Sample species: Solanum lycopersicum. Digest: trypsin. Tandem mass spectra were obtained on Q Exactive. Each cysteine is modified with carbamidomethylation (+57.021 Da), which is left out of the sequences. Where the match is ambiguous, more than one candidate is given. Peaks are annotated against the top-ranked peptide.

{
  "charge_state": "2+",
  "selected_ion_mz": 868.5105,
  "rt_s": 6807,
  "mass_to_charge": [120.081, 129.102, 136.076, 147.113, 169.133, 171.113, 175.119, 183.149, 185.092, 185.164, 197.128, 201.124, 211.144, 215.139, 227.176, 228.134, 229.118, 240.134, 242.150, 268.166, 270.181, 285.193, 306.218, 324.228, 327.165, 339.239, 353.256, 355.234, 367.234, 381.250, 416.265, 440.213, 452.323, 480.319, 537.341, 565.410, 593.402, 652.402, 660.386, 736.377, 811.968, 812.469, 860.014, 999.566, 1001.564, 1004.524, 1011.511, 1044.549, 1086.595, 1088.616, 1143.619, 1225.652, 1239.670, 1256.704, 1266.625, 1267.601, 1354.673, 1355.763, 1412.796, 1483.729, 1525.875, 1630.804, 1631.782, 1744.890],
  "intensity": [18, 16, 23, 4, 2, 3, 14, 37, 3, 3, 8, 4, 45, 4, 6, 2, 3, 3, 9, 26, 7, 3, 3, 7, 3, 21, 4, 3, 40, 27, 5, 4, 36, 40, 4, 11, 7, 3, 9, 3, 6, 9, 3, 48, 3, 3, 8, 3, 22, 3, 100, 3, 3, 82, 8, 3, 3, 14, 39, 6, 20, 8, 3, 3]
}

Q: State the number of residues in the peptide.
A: 16 residues long.

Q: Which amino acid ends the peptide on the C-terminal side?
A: R, that is, arginine.

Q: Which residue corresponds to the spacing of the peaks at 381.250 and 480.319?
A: Here the gap is 99.069, a match for valine (V) with its residue mass of 99.068.

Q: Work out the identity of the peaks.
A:
y_1	175.12
y_3	416.27
y_5	660.39
y_8	999.57
y_9	1086.60
y_10	1143.62
y_11	1256.70
y_12	1355.76
y_13	1412.80
y_14	1525.88
y_15++	811.97
b_2	211.14
b_3	324.23
b_4	381.25
b_5	480.32
b_6	593.40
y_11-NH3	1239.67
b_3-H2O	306.22
a_2	183.15
a_4	353.26
a_5	452.32
a_6	565.41
int. LG	171.11
int. SP	185.09
int. IL	227.18
int. LQ	242.15
int. PLG	268.17
int. LGV	270.18
int. ILQ	355.23
int. PLGV	367.23
int. PLGVIG	537.34
y_15++ iso1	812.47

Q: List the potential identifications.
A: LPLGVIGSPLEMILQR
Estimated probability: 0.99

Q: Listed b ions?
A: b2, b3, b4, b5 and b6.